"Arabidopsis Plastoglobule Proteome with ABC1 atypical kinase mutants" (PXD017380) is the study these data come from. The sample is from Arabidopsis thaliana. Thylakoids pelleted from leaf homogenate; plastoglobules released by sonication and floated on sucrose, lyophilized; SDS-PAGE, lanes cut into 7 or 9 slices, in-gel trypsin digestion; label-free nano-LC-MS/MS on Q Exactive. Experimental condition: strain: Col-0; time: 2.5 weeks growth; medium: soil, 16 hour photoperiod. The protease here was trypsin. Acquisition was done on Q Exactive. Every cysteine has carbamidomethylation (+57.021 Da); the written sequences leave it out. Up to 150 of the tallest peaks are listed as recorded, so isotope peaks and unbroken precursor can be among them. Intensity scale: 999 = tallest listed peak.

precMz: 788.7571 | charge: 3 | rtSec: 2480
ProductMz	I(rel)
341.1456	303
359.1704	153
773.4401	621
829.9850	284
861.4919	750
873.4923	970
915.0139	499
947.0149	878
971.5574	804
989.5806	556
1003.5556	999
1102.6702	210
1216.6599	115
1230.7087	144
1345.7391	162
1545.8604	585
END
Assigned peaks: 341.1456 [b_4-H2O] | 773.4401 [y_13++] | 829.9850 [y_14++] | 861.4919 [y_7] | 873.4923 [y_15++] | 915.0139 [y_16-CH4SO++] | 947.0149 [y_16++] | 971.5574 [y_8-H2O] | 989.5806 [y_8] | 1003.5556 [y_17++] | 1102.6702 [y_9] | 1230.7087 [y_10] | 1345.7391 [y_11] | 1545.8604 [y_13]
Suggested sequence: DGSVLM[Oxidation]SISLDQLKAPELLYR
Conf.: 99%
Modifications: oxidation on M6; Formula: C104H174N26O34S; Monoisotopic mass: 2363.2406 Da; Error: +3.7 ppm; Intensity explained: 97%; Cleavages seen: 10 of 20; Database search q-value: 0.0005; Neutral mass: 2363.249 Da; Stretches of unproven order: D1-V4, S9-L10, A15-R21